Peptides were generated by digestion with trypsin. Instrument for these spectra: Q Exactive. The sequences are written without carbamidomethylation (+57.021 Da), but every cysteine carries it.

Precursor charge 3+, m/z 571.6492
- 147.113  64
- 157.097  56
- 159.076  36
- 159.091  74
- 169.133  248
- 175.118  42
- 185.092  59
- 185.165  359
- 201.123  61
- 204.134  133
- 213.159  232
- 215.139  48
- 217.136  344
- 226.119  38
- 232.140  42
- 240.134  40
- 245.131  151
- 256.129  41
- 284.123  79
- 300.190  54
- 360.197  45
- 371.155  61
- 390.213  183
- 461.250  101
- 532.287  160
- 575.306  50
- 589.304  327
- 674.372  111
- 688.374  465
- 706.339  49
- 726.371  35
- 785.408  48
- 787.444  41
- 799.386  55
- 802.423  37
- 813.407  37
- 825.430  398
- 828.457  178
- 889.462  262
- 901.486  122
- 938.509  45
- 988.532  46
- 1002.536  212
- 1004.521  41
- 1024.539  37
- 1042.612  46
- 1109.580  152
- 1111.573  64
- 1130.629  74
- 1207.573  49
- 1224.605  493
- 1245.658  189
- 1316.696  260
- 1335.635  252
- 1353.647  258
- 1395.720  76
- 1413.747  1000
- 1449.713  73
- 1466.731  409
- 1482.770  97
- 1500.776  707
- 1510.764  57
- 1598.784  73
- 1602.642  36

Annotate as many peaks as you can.
y13 at 1413.747; y14 at 1500.776; y6 at 688.374; a2 at 185.165; y12 at 1316.696; b2 at 213.159; y9 at 1002.536; y11 at 1245.658; y3 at 390.213; y5 at 532.287; y2 at 204.134; y8 at 901.486; y4 at 461.250; y14-H2O at 1482.770; int PAD at 284.123; imm(W) at 159.091; y10 at 1130.629; y1 at 147.113; int LS at 201.123; int SPAD at 371.155; int SP at 185.092; int SP-CO at 157.097; b3 at 300.190; int SPA at 256.129; y7 at 787.444

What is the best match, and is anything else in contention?
VLSPADKTNVK[Formyl]AAWGK
Match probability: 90%
Alternative assignments: n/a